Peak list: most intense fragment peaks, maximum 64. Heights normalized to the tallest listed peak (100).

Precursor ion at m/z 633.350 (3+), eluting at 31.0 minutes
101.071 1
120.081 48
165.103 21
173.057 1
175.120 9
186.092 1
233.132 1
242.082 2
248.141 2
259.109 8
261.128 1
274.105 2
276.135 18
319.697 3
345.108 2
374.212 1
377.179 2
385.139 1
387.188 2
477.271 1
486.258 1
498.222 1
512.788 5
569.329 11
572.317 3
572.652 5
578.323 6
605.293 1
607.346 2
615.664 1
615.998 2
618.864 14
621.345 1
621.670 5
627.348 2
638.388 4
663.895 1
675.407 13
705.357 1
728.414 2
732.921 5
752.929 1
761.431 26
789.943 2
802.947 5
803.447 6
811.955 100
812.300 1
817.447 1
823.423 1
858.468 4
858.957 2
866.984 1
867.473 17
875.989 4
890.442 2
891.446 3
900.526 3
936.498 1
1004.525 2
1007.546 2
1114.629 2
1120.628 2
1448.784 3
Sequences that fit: {"FQTGDIVIALSDRAVHR": "99%"}
Calculated mass: 1897.0170 Da | Backbone bonds with an ion: 11 of 16 | Protein match: 2-oxoglutarate ferredoxin oxidoreductase subunit gamma (SAMN02745219_02102, A0A1M6HU81) | Location: 66-82 | Residues the ladder does not order: L10-D12, R13-H16
Fragment ions: y15^2 (811.96), Imm-F (120.08), y14^2 (761.43), b2 (276.14), y16-NH3^2 (867.47), y11^2 (618.86), y12^2 (675.41), y10^2 (569.33), y1 (175.12), b2-NH3 (259.11), y15-NH3^2 (803.45), y13^2 (732.92), y9^2 (512.79), y15-H2O^2 (802.95), y16^2 (875.99), y5 (638.39), y5^2 (319.70), p-H2O^3 (627.35), y10-NH3 (1120.63), internal TGD (274.11), y9-NH3 (1007.55), a2 (248.14), internal TGDI (387.19), y8-NH3 (936.50), y16-H2O^2 (866.98), y4-NH3^2 (233.13), y7-NH3 (823.42), y8^2 (477.27), Imm-Q (101.07), internal GD (173.06)

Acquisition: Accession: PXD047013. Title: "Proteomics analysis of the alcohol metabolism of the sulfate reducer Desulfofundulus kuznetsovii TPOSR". The sample analysed here came from Desulfofundulus sp. TPOSR. Sample conditions: strain: TPOSR (DSM 110707); genome: GCF_011393055.1; material: cells; treatment: lactate (20 mM) as electron donor; time: mid-exponential phase. Enzyme: trypsin. For these measurements the instrument was Orbitrap Exploris 480 and fragmentation was done by HCD.